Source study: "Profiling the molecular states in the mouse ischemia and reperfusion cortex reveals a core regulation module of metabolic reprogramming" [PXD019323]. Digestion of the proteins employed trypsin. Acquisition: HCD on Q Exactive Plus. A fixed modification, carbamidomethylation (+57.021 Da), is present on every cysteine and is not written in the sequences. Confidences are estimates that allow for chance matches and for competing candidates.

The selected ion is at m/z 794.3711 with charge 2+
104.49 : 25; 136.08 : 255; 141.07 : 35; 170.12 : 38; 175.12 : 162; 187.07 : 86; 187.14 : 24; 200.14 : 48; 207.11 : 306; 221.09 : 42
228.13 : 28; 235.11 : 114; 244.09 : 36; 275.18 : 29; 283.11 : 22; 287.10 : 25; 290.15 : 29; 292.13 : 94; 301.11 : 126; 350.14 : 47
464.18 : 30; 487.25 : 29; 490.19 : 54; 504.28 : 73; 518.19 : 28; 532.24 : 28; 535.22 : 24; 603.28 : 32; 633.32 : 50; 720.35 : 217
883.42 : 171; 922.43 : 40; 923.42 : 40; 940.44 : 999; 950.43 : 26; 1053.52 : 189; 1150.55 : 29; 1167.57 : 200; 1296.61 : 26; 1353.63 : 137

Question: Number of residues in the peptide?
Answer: Residues: 13.

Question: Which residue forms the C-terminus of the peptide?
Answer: Arginine [R].

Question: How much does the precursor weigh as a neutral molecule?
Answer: From (m/z − 1.00728) × 2 we get 1586.728 Da.

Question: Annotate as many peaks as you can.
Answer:
175.12 y1 +R
290.15 y2 +D
504.28 y3 +K[+86.0368]
633.32 y4 +E
720.35 y5 +S
883.42 y6 +Y
940.44 y7 +G
1053.52 y8 +I
1167.57 y9 +N
1296.61 y10 +E
1353.63 y11 +G
235.11 b2 +AY
292.13 b3 +G
535.22 b5 +EN
487.25 y3-17
922.43 y7-18
923.42 y7-17
1150.55 y9-17
518.19 b5-17
207.11 a2
187.07 int(GE)
200.14 int(NI-28)
221.09 int(YG)
228.13 int(NI)
244.09 int(EN)
283.11 int(GEN-18)
301.11 int(GEN)
350.14 int(YGE)
464.18 int(YGEN)
136.08 immonium Y

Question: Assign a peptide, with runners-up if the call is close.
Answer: {"AYGENIGYSEK[+86.0368]DR": "probable"}

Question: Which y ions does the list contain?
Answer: y1, y2, y3, y4, y5, y6, y7, y8, y9, y10 and y11.

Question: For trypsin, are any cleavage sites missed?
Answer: Missed cleavages: none.